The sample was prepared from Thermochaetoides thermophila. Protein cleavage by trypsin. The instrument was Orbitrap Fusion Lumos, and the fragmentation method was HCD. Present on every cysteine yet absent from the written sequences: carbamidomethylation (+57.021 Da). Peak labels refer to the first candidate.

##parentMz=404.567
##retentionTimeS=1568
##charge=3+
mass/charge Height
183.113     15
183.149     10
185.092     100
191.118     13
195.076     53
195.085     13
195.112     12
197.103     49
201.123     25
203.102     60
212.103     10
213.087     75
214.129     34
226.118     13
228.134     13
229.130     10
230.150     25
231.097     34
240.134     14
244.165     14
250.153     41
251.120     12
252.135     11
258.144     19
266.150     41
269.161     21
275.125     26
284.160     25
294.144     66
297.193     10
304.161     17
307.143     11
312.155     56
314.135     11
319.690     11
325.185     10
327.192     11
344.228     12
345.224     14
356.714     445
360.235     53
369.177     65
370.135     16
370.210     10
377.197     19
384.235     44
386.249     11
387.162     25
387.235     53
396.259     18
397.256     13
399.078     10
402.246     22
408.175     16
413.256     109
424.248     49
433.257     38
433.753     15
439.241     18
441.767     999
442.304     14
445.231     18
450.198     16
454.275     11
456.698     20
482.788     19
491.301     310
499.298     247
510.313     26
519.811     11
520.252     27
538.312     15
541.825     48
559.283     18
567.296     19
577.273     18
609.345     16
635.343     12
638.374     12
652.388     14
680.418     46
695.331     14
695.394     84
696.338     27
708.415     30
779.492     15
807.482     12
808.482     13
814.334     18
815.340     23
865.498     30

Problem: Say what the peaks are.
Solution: 183.11 (internal TV-H2O); 201.12 (internal TV); 203.10 (a2); 213.09 (b2-H2O); 214.13 (internal GR); 226.12 (internal PGA); 228.13 (internal GLG); 231.10 (b2); 240.13 (internal TVG-H2O); 250.15 (y5++); 258.14 (internal TVG); 312.16 (b3-H2O); 319.69 (y6-NH3++); 325.19 (internal PGAV); 345.22 (y3); 356.71 (y7++); 369.18 (b4-H2O); 384.24 (y4-H2O); 402.25 (y4); 413.26 (y8++); 433.26 (y9-NH3++); 441.77 (y9++); 482.79 (y10-NH3++); 491.30 (y10++); 499.30 (y5); 541.83 (y11++); 638.37 (y6-NH3); 808.48 (y8-NH3); 865.50 (y9-NH3)

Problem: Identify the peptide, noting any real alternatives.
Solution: ETVGLGRPGAVR
How sure: 0.99
Next best: none